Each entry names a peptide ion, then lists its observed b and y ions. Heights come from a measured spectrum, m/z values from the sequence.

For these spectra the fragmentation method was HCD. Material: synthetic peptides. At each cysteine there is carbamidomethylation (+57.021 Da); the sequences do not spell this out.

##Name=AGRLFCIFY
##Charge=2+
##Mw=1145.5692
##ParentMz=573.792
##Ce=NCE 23
182.081[33] [y1+]
285.167[1] [b3+]
329.150[59] [y2+]
353.179[9] [b6++]
398.251[2] [b4+]
409.721[32] [b7++]
442.234[3] [y3+]
483.255[44] [b8++]
538.273[1] [y8++]
545.319[8] [b5+]
602.264[4] [y4+]
705.350[15] [b6+]
749.333[1] [y5+]
818.434[100] [b7+]
965.503[44] [b8+]
//

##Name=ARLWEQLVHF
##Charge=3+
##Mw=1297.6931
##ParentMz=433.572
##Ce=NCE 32
166.086[19] [y1+]
228.146[34] [b2+]
264.158[4] [b4++]
303.145[100] [y2+]
341.230[27] [b3+]
402.214[24] [y3+]
515.298[16] [y4+]
527.309[67] [b4+]
643.356[5] [y5+]
656.352[36] [b5+]
772.399[4] [y6+]
784.410[12] [b6+]
//

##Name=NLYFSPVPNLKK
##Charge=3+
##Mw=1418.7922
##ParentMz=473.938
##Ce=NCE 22
147.113[10] [y1+]
228.134[28] [b2+]
300.197[21] [y5++]
391.198[13] [b3+]
398.258[21] [y7++]
441.774[23] [y8++]
515.308[38] [y9++]
596.840[100] [y10++]
599.388[51] [y5+]
625.298[9] [b5+]
637.351[4] [b11++]
653.382[8] [y11++]
698.456[3] [y6+]
722.351[7] [b6+]
795.509[15] [y7+]
882.541[16] [y8+]
//

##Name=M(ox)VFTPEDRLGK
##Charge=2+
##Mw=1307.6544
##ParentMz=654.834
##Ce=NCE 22
147.113[4] [y1+]
204.134[4] [y2+]
247.111[44] [b2+]
317.218[2] [y3+]
394.180[41] [b3+]
407.725[3] [y7++]
458.248[3] [y8++]
473.319[10] [y4+]
495.227[36] [b4+]
531.783[22] [y9++]
581.317[4] [y10++]
581.782[2] [b10++]
588.346[5] [y5+]
717.389[2] [y6+]
721.323[3] [b6+]
814.442[100] [y7+]
836.349[6] [b7+]
915.489[53] [y8+]
992.451[2] [b8+]
1062.558[62] [y9+]
1105.535[5] [b9+]
1161.626[2] [y10+]
1162.556[4] [b10+]
//

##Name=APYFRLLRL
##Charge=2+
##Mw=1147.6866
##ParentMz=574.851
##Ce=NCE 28
132.102[28] [y1+]
169.097[16] [b2+]
409.274[11] [y6++]
509.303[100] [b8++]
514.371[15] [y4+]
539.332[16] [y8++]
861.498[25] [b7+]
//

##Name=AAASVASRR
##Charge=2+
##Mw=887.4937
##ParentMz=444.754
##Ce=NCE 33
143.081[29] [b2+]
175.119[100] [y1+]
214.119[14] [b3+]
338.198[8] [y6++]
373.717[19] [y7++]
409.236[18] [y8++]
489.289[7] [y4+]
714.389[9] [b8+]
746.427[10] [y7+]
//

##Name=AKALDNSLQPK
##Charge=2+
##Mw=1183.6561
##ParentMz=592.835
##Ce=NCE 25
147.113[2] [y1+]
200.139[54] [b2+]
244.166[65] [y2+]
271.176[12] [b3+]
372.224[7] [y3+]
384.261[11] [b4+]
485.308[2] [y4+]
499.287[22] [b5+]
557.317[21] [y10++]
572.340[6] [y5+]
613.330[2] [b6+]
686.383[28] [y6+]
700.362[2] [b7+]
801.410[33] [y7+]
813.446[6] [b8+]
914.494[35] [y8+]
941.505[41] [b9+]
985.531[100] [y9+]
//

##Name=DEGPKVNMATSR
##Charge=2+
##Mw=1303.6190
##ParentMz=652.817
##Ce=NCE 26
175.119[2] [y1+]
245.077[2] [b2+]
434.236[5] [y4+]
502.271[24] [y9++]
527.246[2] [b5+]
530.782[95] [y10++]
565.276[5] [y5+]
595.303[100] [y11++]
626.314[12] [b6+]
679.319[28] [y6+]
778.388[19] [y7+]
906.483[2] [y8+]
1003.535[2] [y9+]
1060.557[2] [y10+]
//

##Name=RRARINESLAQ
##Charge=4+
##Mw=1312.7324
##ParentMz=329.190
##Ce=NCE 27
147.076[20] [y1+]
256.496[4] [b6+++]
299.511[30] [b7+++]
328.521[100] [b8+++]
366.216[16] [b9+++]
384.241[6] [b6++]
384.247[6] [b3+]
389.895[5] [b10+++]
448.762[13] [b7++]
492.278[30] [b8++]
548.820[41] [b9++]
584.339[3] [b10++]
//